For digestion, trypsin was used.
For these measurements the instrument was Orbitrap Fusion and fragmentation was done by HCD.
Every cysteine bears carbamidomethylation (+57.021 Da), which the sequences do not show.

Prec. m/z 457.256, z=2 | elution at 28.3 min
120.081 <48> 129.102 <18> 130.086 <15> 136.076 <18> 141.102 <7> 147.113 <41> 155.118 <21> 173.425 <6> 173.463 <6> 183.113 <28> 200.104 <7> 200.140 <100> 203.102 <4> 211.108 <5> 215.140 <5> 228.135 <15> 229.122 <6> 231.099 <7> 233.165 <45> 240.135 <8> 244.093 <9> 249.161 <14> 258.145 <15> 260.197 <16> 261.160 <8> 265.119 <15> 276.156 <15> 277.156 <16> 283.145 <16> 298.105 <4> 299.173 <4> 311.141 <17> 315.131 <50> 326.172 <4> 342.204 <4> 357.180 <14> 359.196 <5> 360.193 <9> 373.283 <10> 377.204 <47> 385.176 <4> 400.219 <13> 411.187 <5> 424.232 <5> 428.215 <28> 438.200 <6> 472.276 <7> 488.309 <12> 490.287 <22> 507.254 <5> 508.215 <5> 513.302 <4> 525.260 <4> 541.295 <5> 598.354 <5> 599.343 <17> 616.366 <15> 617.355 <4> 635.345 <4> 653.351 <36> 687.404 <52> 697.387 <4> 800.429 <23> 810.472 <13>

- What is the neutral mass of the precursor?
  Applying (m/z − 1.00728) × 2 yields 912.497 Da.

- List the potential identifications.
  IFYLTEK (prob. 99%)

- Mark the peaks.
  y1+ +K (147.113); y2+ +E (276.156); y3+ +T (377.204); y4+ +L (490.287); y5+ +Y (653.351); y6+ +F (800.429); b2+ +IF (261.160); y1-H2O+ (129.102); y1-NH3+ (130.086); y2-H2O+ (258.145); y3-H2O+ (359.196); y4-H2O+ (472.276); y5-H2O+ (635.345); a2+ (233.165); imm(F) (120.081); imm(Y) (136.076)

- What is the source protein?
  Uncharacterized protein (HMPREF0397_0275, D5RAP0), residues 46 to 52.